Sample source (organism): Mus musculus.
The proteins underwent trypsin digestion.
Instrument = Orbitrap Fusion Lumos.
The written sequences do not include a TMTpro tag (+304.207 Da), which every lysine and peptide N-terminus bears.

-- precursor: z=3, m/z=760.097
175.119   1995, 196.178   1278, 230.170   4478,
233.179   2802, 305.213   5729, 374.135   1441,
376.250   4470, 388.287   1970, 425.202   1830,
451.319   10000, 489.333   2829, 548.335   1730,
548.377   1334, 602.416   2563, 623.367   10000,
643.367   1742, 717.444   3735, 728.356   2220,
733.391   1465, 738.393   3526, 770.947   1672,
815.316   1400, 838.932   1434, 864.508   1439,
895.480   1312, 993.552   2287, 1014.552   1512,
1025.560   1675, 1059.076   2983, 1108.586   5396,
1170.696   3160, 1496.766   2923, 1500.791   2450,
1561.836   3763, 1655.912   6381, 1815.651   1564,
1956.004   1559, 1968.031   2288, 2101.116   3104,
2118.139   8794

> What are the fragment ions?
451.319	y1+
623.367	y3+
1655.912	b9+
305.213	whole tag
1108.586	b7+
376.250	b1+
1561.836	y8+
717.444	b4+
738.393	y4+
1170.696	y5+
489.333	b2+
602.416	b3+
993.552	b6+
643.367	y6++
548.335	y2-H2O+
770.947	b8++
864.508	b5+
838.932	y9++
895.480	y10++

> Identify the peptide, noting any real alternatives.
ALLDFEDKN[+0.9840]GDK
Chance of being right: 99%

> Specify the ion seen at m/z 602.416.
mz=602.416; ion=b3+; description=the first 3 residues (ALL), charge 1+

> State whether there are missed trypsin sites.
1 missed: after K8.